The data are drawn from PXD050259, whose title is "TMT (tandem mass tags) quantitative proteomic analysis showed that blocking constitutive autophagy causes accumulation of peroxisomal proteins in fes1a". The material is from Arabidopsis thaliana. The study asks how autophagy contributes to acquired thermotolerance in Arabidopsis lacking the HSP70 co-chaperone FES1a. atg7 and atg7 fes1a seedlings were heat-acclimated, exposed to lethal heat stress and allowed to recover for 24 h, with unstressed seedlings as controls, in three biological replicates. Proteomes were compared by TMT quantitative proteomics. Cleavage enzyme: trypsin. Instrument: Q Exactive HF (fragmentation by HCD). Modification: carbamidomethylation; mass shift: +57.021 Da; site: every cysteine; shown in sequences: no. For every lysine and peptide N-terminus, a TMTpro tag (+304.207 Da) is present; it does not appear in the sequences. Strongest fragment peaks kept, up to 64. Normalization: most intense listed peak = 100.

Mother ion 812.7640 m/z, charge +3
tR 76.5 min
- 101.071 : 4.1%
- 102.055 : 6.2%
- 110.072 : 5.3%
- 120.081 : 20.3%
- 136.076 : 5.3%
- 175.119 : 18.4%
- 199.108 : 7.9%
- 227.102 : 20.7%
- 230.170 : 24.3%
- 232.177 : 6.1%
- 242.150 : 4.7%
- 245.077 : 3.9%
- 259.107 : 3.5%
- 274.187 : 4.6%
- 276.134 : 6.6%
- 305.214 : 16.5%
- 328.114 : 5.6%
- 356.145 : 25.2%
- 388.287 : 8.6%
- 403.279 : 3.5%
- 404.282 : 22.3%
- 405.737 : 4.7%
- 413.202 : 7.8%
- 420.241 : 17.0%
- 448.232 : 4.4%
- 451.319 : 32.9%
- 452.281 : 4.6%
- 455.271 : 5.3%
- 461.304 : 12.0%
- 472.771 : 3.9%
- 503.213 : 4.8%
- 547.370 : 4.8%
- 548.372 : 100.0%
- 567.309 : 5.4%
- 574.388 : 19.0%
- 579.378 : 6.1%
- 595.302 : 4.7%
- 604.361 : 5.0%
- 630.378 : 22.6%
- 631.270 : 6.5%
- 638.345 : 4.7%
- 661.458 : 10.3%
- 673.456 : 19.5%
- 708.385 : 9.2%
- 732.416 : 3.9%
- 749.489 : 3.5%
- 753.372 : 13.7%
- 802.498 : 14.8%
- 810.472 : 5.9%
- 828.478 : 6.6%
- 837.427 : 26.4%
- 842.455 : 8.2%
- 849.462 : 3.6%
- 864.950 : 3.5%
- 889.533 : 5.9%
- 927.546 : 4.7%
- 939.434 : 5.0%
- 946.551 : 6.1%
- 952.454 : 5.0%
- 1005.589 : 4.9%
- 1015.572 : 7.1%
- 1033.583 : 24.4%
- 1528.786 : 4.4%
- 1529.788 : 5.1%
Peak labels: 102.055 is imm(E), 120.081 is imm(F), 175.119 is y1, 305.214 is intact tag, 420.241 is b1, 448.232 is y3, 567.309 is b2, 595.302 is y4, 638.345 is b3, 708.385 is y5, 753.372 is b4, 837.427 is y6, 842.455 is y11^2, 864.950 is b10^2, 939.434 is b6, 952.454 is y7
Best candidate: DFADGELKDELFCIR
Confidence in the match: near certain, 99%
Molecular formula: C96[13C]14H172N22[15N]4O33S
Calculated mass: 2435.2652 Da
Precursor error: +2.0 ppm
Share of listed intensity explained: 24%
Bond coverage: 11 of 14
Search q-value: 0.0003
Measured neutral mass: 2435.270 Da
Order not shown by the fragments: G5-E6, L7-K8, C13-I14